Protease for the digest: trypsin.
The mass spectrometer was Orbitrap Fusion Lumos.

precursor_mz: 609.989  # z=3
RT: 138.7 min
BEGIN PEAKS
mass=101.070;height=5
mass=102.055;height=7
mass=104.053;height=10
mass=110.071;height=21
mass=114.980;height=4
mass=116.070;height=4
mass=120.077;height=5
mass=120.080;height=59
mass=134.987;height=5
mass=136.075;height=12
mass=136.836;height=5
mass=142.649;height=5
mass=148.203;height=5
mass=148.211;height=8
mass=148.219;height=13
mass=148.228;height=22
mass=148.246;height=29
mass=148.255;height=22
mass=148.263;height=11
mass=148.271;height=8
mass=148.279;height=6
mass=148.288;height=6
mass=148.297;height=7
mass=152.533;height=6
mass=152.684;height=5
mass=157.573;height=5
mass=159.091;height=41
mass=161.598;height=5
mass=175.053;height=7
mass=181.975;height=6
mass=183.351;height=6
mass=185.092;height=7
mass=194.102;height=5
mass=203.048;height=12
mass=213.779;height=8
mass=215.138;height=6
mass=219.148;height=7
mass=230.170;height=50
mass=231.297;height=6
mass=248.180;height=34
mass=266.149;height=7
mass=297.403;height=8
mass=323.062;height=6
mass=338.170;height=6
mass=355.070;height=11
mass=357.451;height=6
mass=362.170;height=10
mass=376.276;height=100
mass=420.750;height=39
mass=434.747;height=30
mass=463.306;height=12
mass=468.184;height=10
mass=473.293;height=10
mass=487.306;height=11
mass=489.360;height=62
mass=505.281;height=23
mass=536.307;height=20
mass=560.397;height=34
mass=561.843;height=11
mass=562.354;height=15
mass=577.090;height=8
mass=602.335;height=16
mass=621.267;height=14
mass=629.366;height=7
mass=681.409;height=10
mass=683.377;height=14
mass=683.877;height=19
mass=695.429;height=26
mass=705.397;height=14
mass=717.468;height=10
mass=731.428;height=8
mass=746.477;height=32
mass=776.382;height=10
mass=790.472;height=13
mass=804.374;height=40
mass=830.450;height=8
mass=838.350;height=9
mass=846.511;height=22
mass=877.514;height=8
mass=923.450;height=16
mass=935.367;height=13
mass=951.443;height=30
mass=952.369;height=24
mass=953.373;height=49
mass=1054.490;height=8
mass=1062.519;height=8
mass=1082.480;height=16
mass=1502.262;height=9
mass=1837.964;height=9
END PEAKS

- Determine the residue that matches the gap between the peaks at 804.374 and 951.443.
  The gap comes to 147.069. The residue that fits is phenylalanine (F), residue mass 147.068.

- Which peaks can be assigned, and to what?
  102.06 [E immonium], 104.05 [M immonium], 120.08 [F immonium], 159.09 [W immonium], 175.05 [a(1)], 203.05 [b(1)], 230.17 [tag ion], 338.17 [b(3)(2+)], 376.28 [y(1)], 489.36 [y(2)], 560.40 [y(3)], 602.34 [int. DK[TMT6plex]E], 746.48 [y(4)], 776.38 [a(4)], 804.37 [b(4)], 877.51 [y(5)], 923.45 [a(5)], 951.44 [b(5)], 1054.49 [a(6)], 1082.48 [b(6)]

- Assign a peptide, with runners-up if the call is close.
  [Acetyl]-C[Carbamidomethyl]DK[TMT6plex]EFMWALK[TMT6plex] [near certain, 99%]

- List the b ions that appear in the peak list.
  b1, b3, b4, b5 and b6.

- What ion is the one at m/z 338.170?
  That peak, m/z 338.170, is b(3)(2+): the first 3 residues (CDK), charge 2+.

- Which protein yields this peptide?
  Myotrophin (MTPN, A0ABI7WJ49), residues 84 to 93.

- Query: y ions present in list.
  y1, y2, y3, y4 and y5.